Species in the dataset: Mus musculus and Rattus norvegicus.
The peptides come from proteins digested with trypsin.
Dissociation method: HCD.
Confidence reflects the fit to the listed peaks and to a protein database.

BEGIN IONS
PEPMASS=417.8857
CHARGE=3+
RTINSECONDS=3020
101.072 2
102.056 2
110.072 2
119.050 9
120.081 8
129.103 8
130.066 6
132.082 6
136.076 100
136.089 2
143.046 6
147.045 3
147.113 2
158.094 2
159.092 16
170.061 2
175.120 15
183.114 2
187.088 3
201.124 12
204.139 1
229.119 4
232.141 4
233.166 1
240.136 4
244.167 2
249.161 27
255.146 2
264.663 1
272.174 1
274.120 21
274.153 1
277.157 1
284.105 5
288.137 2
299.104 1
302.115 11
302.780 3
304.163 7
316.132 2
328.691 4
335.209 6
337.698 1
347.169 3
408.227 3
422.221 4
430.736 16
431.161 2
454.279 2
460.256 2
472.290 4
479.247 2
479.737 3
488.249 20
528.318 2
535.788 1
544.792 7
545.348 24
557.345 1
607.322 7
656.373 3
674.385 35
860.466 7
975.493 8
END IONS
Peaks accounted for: 175.120 is y1 | 304.163 is y2 | 545.348 is y4 | 674.385 is y5 | 337.698 is y5++ | 860.466 is y6 | 430.736 is y6++ | 975.493 is y7 | 488.249 is y7++ | 544.792 is y8++ | 277.157 is b2 | 158.094 is y1-NH3 | 528.318 is y4-NH3 | 264.663 is y4-NH3++ | 656.373 is y5-H2O | 328.691 is y5-H2O++ | 422.221 is y6-NH3++ | 479.247 is y7-H2O++ | 479.737 is y7-NH3++ | 535.788 is y8-H2O++ | 249.161 is a2 | 201.124 is internal ID-CO | 229.119 is internal ID | 274.120 is internal DW-CO | 288.137 is internal WE-CO | 302.115 is internal DW | 316.132 is internal WE | 431.161 is internal DWE | 102.056 is E immonium | 136.076 is Y immonium | 159.092 is W immonium
Top candidate: YIDWEKLER
Certainty: 99%
Modified residues: none
Formula: C58H86N14O17
Calculated monoisotopic mass: 1250.6295 Da
Precursor mass error: +4.6 ppm
Share of listed intensity explained: 76%
Bonds covered: 7 of 8
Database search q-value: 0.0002
Order taken from the database: K6-L7